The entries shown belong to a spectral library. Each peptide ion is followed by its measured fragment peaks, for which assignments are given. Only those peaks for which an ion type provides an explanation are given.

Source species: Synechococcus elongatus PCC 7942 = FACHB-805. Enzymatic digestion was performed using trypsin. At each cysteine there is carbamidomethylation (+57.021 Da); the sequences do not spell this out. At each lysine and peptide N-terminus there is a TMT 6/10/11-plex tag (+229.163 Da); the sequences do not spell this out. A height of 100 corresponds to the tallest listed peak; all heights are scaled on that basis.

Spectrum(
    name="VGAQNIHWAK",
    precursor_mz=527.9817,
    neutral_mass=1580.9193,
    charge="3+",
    masses=np.array([110.072, 699.399, 230.170, 447.313, 633.393, 376.276, 585.356, 457.297, 812.484, 784.487, 770.452, 671.403, 386.260, 159.092, 385.729, 296.151, 329.239, 324.146, 301.244, 429.303, 522.307, 475.275, 557.361]),
    heights=np.array([100, 82, 76, 60, 57, 34, 33, 30, 30, 18, 16, 12, 10, 8, 8, 8, 7, 6, 5, 5, 5, 4, 4]),
    ann=["H immonium", "b5", "tag ion", "y2", "y3", "y1", "b4", "b3", "b6", "a6", "y4", "a5", "b2", "W immonium", "y4++", "int. HW-CO", "b1", "int. HW", "a1", "a3", "p-NH3+++", "b7++", "a4"]
)
Conf.: secure

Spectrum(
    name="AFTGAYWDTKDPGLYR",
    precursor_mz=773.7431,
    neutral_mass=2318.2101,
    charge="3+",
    masses=np.array([605.341, 230.170, 175.119, 857.946, 158.093, 136.076, 301.207, 677.382, 574.340, 120.081, 273.212, 155.082, 448.276, 1141.552, 840.446, 159.092, 268.165, 549.324, 321.156, 589.841, 588.311, 112.087, 649.387, 157.109, 338.182, 800.432]),
    heights=np.array([100, 43, 40, 23, 17, 17, 11, 11, 10, 9, 8, 7, 7, 6, 6, 5, 5, 5, 5, 4, 4, 4, 3, 3, 3, 3]),
    ann=["y5", "tag ion", "y1", "b11++", "y1-NH3", "Y immonium", "b1", "b5", "int. DTK", "F immonium", "a1", "int. PG", "b2", "b8", "b6", "W immonium", "int. PGL", "b3", "y2-NH3", "y8++", "y5-NH3", "R-NH3 immonium", "a5", "y1-H2O", "y2", "b10++"]
)
Conf.: secure

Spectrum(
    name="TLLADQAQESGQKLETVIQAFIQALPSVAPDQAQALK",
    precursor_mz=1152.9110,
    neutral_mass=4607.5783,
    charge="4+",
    masses=np.array([376.276, 1453.826, 1099.633, 230.171, 242.151, 200.104, 489.361, 743.452, 313.188, 120.082, 560.398, 557.387, 628.424, 1136.136, 1170.671, 284.161, 688.456, 942.549, 444.303, 871.511, 355.198, 185.093, 915.013, 1086.601, 266.151, 1192.679, 887.553, 1036.078, 759.494, 341.147, 167.082, 172.109, 347.172, 331.219, 460.256, 412.184, 1256.709, 874.500, 971.556, 1292.227, 219.114, 258.109, 244.094, 1127.131, 550.320, 213.088, 1070.607, 1077.596, 727.415]),
    heights=np.array([100, 79, 76, 70, 58, 58, 55, 54, 53, 51, 45, 41, 35, 33, 32, 32, 30, 28, 28, 27, 26, 26, 25, 25, 24, 24, 23, 23, 22, 22, 21, 20, 18, 17, 17, 17, 16, 16, 16, 15, 15, 14, 13, 13, 12, 12, 12, 12, 11]),
    ann=["y1", "y12", "y8", "tag ion", "int. IQ", "int. QA", "y2", "b5", "int. IQA", "F immonium", "y3", "b3", "b4", "b17++", "y9", "int. PSV", "y4", "b7", "b2", "b6", "int. PSVA", "int. PS", "b13++", "b16++", "int. PSV-H2O", "b18++", "y6", "b15++", "y5", "int. PDQ", "int. PS-H2O", "int. QA-CO", "int. QAF", "b1", "int. IQAF", "int. APDQ", "b19++", "y15-H2O++", "b14++", "b20++", "int. AF", "int. QE", "int. DQ", "b17-H2O++", "y8++", "int. PD", "b8", "b16-H2O++", "y12++"]
)
Conf.: secure